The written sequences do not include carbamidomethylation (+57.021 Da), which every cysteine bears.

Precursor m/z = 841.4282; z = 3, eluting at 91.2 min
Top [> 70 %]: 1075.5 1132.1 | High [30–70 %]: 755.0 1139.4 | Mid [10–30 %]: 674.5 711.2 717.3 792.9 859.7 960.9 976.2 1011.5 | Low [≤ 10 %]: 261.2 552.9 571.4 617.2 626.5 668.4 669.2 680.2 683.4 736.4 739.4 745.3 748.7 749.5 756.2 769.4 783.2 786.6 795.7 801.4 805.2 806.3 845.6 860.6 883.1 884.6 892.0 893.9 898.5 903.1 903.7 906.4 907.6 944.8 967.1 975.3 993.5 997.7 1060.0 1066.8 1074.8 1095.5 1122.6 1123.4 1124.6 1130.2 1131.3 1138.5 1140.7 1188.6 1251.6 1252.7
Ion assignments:
ion	m/z
b22++	1132.1
b22+++	755.0
b23+++	792.9
b20+++ or b13++	674.5
b17++	859.7
b21+++	717.3
b21-H2O+++	711.2
b19++	960.9
b12++	626.5
b21++	1074.8
b12+	1251.6
b18++	903.1
b9+	906.4
y2+	261.2
b12+ iso1	1252.7
b9+ iso1	907.6
b11+	1122.6
b10+	993.5
Likeliest peptide: HLSN(+0.98)GSPVLSEEPLKGASDTQILE - leaning, 70%; or another sequence or form - doubtful, 30%

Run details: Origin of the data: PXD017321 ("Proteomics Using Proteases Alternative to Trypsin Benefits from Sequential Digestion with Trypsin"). The sample was obtained from Schizosaccharomyces pombe OY26. The sample: strain: oy26; material: whole cell lysate; extract: in-gel digest with GluC. The proteins underwent Glu-C digestion. Fragmentation was carried out by CID, with LTQ Orbitrap Elite as the instrument. Fragment m/z values are accurate only to about 0.5.